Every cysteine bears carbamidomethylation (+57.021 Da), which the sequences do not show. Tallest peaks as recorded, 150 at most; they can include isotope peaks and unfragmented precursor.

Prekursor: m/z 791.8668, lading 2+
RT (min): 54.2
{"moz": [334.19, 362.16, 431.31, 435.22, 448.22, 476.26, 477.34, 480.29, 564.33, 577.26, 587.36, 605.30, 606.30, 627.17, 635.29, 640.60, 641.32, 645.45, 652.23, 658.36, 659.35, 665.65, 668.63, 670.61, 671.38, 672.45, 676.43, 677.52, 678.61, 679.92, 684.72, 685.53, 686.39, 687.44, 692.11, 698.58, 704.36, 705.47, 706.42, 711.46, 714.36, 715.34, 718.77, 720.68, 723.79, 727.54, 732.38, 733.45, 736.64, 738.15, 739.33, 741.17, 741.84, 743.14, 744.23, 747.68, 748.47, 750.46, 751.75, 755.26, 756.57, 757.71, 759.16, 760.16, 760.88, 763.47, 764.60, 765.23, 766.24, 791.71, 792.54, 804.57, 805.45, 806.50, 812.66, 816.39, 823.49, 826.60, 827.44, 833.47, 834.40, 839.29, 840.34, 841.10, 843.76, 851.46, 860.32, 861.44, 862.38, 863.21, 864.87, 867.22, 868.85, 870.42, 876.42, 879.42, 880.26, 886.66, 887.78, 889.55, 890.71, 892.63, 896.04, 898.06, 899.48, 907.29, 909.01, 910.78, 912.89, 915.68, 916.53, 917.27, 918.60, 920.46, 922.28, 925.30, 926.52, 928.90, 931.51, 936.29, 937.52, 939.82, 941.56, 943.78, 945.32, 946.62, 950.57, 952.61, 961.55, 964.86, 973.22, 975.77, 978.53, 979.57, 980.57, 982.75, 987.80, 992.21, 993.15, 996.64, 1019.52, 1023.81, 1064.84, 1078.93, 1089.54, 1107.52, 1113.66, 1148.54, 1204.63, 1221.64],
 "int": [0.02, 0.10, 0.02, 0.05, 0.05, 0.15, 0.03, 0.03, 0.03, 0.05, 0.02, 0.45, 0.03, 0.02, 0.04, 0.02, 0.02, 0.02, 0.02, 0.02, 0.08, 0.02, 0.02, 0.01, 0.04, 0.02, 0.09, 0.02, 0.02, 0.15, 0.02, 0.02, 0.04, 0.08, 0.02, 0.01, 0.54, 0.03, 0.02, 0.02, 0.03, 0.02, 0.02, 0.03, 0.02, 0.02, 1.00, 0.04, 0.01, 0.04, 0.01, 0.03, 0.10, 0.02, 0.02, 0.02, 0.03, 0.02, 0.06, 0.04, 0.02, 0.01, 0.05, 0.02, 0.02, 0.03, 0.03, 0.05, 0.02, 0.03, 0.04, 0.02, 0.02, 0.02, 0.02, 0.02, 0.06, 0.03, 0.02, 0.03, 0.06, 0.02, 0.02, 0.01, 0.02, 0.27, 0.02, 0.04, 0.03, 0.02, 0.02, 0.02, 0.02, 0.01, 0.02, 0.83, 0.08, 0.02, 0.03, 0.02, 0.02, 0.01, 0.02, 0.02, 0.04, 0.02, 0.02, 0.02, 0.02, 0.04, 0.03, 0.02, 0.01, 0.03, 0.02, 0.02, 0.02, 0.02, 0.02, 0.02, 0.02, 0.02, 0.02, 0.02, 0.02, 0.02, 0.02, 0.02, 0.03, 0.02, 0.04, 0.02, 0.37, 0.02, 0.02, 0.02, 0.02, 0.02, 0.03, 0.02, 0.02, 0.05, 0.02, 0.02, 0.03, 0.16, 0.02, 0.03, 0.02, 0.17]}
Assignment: (pyro)-QLHNEVFPAEMER (99%)
Mods: cyclisation to pyroglutamate on the N-terminus
Chemical formula: C69H103N19O22S
Precursor mass error: -3.5 ppm
Matched intensity: 66%
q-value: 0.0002
Order taken from the database: Q1-L2, M11-R13
Ion assignments: y6 at 732.38 | y7 at 879.42 | b6 at 704.36 | b5 at 605.30 | y8 at 978.53 | b7 at 851.46 | y10 at 1221.64 | y9 at 1107.52 | y11^2+ at 679.92 | b4 at 476.26 | b3 at 362.16 | a6 at 676.43 | y7 isotope at 880.26 | b6-NH3 at 687.44 | a7 at 823.49 | b7-NH3 at 834.40 | y3 at 435.22 | a5 at 577.26 | a4 at 448.22 | y5 at 635.29 | y7-H2O at 861.44 | y6 isotope at 733.45 | b6-H2O at 686.39 | y4 at 564.33 | y9-H2O at 1089.54 | y6-H2O at 714.36 | b7-H2O at 833.47 | b4 isotope at 477.34 | b6 isotope at 705.47 | b10 at 1148.54 | b5 isotope at 606.30 | b9 at 1019.52 | a3 at 334.19 | b5-H2O at 587.36 | y8 isotope at 979.57

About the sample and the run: Species in the dataset: Mus musculus and Rattus norvegicus. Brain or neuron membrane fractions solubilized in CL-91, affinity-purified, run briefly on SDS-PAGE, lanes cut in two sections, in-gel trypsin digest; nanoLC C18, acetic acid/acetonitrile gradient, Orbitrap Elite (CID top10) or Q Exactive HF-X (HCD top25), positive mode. Enzyme: trypsin. Dissociation method: CID. Fragment tolerance: 0.5 m/z.